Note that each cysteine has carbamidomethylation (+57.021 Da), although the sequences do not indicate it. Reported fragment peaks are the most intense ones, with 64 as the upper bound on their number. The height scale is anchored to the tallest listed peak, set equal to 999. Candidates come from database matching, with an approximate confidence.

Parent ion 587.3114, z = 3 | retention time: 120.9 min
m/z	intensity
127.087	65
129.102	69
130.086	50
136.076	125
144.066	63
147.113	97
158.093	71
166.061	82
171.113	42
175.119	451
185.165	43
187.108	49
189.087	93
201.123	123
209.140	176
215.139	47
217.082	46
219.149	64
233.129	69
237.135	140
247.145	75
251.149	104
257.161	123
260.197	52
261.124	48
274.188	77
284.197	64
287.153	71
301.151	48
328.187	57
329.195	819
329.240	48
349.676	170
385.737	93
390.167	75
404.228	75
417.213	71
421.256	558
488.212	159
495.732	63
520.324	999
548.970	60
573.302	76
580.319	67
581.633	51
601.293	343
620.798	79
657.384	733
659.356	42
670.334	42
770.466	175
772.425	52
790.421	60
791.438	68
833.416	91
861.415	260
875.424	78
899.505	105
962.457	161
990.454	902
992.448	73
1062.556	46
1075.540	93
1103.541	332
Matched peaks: {"175.119": "y1+ +R", "274.188": "y2+ +V", "421.256": "y3+ +F", "520.324": "y4+ +V", "657.384": "y5+ +H", "329.195": "y5++", "770.466": "y6+ +I", "385.737": "y6++", "899.505": "y7+ +E", "580.319": "y9++ +PY", "772.425": "y12++ +DRL", "548.970": "y13+++ +T", "217.082": "b2+ +DT", "488.212": "b4+ +DR", "601.293": "b5+ +L", "301.151": "b5++", "349.676": "b6++ +P", "861.415": "b7+ +Y", "990.454": "b8+ +E", "495.732": "b8++", "1103.541": "b9+ +I", "620.798": "b10++ +H", "670.334": "b11++ +V", "158.093": "y1-NH3+", "257.161": "y2-NH3+", "404.228": "y3-NH3+", "189.087": "a2+", "573.302": "a5+", "833.416": "a7+", "962.457": "a8+", "1075.540": "a9+", "581.633": "precursor-NH3+++", "209.140": "internal HV-CO", "219.149": "internal VF-CO", "233.129": "internal PY-CO", "237.135": "internal HV", "247.145": "internal VF", "251.149": "internal IH", "261.124": "internal PY", "390.167": "internal PYE", "136.076": "imm. Y"}
First choice: DTDRLPYEIHVFVR
P(correct): 0.99
Modified residues: none; Explained intensity: 85%; Bonds covered: 12 of 13; Organism: Caenorhabditis elegans; Residues whose order the peaks leave open: D3-R4

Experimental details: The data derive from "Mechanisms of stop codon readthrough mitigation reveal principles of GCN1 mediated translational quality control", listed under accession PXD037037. The study covers Caenorhabditis elegans and Homo sapiens. The digesting enzyme was trypsin. Instrument: Q Exactive HF (fragmentation by HCD).